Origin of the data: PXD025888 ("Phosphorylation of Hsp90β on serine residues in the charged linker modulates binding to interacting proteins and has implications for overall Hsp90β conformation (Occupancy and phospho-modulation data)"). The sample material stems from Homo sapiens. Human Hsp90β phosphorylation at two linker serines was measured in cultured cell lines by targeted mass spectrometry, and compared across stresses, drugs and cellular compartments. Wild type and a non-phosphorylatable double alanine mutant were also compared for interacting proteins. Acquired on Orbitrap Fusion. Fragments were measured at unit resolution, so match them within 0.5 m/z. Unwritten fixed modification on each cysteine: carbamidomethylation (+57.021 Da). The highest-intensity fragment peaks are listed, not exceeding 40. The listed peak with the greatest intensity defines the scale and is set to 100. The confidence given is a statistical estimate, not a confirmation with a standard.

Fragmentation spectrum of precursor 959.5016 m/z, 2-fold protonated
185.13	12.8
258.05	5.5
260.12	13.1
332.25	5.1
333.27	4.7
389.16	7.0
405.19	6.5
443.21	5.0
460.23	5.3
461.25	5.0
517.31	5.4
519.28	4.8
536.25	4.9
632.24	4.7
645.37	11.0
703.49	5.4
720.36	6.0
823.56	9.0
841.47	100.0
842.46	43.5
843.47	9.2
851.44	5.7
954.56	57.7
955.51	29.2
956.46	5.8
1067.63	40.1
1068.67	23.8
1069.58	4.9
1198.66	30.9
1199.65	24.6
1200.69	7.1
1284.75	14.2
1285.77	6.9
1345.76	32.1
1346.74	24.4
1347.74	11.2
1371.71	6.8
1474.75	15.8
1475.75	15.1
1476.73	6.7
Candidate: LAMQEFMILPVGAANFR(+10)
Probability: 99%
Molecular formula: C81[13C]6H138N18[15N]4O22S2 | Mass error: +0.3 ppm | Share of listed intensity explained: 77% | Bond coverage: 9 of 16 | From protein: Alpha-enolase (ENO1, P06733) | Species: Homo sapiens | Residues the ladder does not order: L1-Q4, P10-V11, G12-A13, A14-N15, F16-R17
Identified fragments: 185.13 [y1 or b2] | 332.25 [y2] | 517.31 [y4] | 645.37 [y6] | 703.49 [b6-NH3] | 720.36 [b6] | 841.47 [y8] | 842.46 [y8 iso1] | 851.44 [b7] | 954.56 [y9] | 955.51 [y9 iso1] | 1067.63 [y10] | 1068.67 [y10 iso1] | 1198.66 [y11] | 1199.65 [y11 iso1] | 1345.76 [y12] | 1346.74 [y12 iso1] | 1474.75 [y13] | 1475.75 [y13 iso1]